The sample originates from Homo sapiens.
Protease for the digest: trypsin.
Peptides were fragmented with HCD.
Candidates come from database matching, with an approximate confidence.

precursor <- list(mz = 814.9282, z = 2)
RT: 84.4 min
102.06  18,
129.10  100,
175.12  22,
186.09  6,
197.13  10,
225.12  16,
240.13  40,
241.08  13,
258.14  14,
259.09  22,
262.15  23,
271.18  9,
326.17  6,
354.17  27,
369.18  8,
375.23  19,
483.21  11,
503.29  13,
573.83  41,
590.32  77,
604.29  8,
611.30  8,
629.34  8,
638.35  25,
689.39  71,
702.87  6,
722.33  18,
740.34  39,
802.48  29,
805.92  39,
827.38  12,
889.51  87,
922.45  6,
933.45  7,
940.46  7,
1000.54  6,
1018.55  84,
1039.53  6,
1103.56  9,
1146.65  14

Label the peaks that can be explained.
imm(E) 102.06, y1 175.12, a2 197.13, b2 225.12, internal EK-H2O 240.13, internal EE-H2O 241.08, internal EK 258.14, internal EE 259.09, y2 262.15, a3 326.17, b3 354.17, y3 375.23, b4 483.21, y4 503.29, y10 2+ 573.83, y5 590.32, b5 611.30, y11-H2O 2+ 629.34, y11 2+ 638.35, y6 689.39, y12 2+ 702.87, b6-H2O 722.33, b6 740.34, y7 802.48, parent-H2O 2+ 805.92, b7 827.38, y8 889.51, b8-H2O 922.45, b8 940.46, y9-H2O 1000.54, y9 1018.55, b9 1039.53, y10 1146.65

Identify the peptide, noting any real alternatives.
[-17.0265]-QLEEKESIVSQLSR (very strong)